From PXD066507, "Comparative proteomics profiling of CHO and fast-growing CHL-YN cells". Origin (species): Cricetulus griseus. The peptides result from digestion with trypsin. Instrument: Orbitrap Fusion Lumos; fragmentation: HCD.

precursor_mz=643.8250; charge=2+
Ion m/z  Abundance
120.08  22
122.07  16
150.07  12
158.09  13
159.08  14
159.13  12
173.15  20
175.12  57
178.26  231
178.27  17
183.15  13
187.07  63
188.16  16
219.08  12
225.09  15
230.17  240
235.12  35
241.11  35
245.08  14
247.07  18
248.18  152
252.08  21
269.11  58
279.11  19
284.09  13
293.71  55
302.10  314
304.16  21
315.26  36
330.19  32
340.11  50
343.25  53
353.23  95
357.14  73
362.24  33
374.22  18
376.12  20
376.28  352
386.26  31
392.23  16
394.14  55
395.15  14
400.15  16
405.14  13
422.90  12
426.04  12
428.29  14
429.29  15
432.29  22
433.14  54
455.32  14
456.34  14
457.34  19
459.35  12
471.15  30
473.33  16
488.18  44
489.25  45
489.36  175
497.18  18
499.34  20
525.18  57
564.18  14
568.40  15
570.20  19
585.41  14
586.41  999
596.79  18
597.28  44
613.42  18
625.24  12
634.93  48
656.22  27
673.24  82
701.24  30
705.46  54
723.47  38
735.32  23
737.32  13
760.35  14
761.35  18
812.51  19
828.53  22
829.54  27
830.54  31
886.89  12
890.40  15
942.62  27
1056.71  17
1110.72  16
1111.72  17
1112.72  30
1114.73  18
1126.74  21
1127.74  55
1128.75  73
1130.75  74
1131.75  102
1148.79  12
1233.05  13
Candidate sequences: {"GEDMMHPLK[TMT6plex]": "near certain"}
Mods: a TMT 6/10/11-plex tag on K9; Elemental formula: C52[13C]4H92N13[15N]O16S2; Precursor mass error: -0.6 ppm; Backbone bonds with an ion: 7 of 8; Precursor neutral mass: 1285.635 Da
Matched peaks: y3 586.41, y1 376.28, b3 302.10, cleaved tag 230.17, y2 489.36, a6 673.24, b2 187.07, int MH 269.11, b4 433.14, y4-H2O 705.46, y4 723.47, int HP 235.12, int MH-CO 241.11, y4++ 362.24, b6 701.24, int EDM 376.12, int DM 247.07, int MMH 400.15, y3-H2O 568.40, b5 564.18, int ED 245.08, a2 159.08, a4 405.14, b3-H2O 284.09, int DM-CO 219.08